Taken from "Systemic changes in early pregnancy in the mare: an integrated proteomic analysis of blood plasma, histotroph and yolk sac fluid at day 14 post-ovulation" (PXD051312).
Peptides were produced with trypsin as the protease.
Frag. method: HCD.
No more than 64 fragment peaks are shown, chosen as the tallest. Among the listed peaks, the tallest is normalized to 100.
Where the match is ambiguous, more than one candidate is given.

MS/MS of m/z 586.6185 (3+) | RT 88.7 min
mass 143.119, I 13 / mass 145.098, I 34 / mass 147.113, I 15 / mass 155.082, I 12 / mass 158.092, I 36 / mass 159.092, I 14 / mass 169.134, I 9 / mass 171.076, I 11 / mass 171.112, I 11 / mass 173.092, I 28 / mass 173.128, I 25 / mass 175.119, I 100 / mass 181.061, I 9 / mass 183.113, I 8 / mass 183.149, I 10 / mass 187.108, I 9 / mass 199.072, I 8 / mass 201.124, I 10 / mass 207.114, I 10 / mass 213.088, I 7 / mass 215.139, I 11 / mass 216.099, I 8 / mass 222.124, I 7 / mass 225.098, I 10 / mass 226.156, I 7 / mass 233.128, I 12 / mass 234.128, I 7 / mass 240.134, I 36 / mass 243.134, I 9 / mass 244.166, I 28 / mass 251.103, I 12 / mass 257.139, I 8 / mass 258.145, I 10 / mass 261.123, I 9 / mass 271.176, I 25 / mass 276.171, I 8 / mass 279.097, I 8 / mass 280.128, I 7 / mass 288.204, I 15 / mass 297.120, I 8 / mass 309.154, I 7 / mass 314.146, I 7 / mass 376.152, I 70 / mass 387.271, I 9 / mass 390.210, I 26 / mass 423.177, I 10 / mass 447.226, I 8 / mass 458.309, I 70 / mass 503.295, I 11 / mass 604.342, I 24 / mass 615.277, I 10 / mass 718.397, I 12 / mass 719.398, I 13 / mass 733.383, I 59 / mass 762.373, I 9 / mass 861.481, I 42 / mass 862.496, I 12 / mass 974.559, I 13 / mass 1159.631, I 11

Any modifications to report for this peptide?
Modifications to report: none.

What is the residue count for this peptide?
14 residues.

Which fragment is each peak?
y1 175.119; y2 288.204; y3 387.271; y4 458.309; y6 718.397; b2 276.171; b6 762.373; y1-NH3 158.092; y2-NH3 271.176

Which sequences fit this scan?
FKLEEDYDMEAVLR 99%

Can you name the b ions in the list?
b2 and b6.